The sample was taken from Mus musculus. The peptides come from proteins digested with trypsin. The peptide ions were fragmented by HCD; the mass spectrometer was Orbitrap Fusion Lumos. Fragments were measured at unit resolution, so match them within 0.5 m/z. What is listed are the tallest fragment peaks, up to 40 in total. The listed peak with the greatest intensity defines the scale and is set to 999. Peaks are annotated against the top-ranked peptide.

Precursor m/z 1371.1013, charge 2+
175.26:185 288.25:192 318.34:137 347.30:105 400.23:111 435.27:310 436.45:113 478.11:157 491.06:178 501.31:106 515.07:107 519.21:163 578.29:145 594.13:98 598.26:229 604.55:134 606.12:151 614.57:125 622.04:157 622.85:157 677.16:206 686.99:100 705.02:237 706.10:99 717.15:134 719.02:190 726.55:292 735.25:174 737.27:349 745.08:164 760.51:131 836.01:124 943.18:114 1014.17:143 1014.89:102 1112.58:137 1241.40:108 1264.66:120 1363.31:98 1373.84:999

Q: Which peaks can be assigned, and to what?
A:
175.26 y1
288.25 y2
435.27 y3
436.45 y3 M+1
491.06 a5
501.31 b5-H2O
519.21 b5
598.26 y4
677.16 a6
686.99 y11^2
726.55 y5
1112.58 b9
1241.40 b10

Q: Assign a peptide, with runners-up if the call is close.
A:
* VDSGC[Carbamidomethyl]WMLYEQPNFAGC[Carbamidomethyl]QYFLR: 0.99